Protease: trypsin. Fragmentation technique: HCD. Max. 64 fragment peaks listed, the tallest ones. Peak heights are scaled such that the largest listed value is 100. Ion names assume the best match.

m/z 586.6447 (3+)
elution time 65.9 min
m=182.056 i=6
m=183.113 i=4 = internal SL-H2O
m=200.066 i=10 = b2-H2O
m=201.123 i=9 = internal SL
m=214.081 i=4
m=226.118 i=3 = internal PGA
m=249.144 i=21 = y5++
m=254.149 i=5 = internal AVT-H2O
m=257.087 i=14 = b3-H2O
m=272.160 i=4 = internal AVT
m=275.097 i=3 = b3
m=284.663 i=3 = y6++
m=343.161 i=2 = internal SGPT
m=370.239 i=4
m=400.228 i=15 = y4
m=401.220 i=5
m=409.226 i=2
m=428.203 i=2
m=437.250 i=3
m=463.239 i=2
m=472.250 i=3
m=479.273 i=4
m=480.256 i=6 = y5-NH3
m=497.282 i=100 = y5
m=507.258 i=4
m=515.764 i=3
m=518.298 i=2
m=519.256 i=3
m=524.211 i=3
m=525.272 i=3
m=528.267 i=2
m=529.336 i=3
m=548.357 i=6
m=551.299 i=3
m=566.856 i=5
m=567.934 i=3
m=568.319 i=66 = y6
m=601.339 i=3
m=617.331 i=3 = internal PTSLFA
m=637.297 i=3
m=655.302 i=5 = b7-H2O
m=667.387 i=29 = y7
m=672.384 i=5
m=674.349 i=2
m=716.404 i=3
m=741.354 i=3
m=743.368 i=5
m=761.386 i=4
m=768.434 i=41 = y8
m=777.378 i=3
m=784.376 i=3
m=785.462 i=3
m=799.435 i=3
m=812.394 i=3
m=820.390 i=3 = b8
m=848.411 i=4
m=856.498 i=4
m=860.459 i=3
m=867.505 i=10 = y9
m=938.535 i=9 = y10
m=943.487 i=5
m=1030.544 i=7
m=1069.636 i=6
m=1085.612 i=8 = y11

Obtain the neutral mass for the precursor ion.
It comes to 1756.912 Da, via (m/z − 1.00728) × 3.

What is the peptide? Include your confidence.
[+43.0058]-SSGPTSLFAVTVAPPGAR
Match confidence: near certain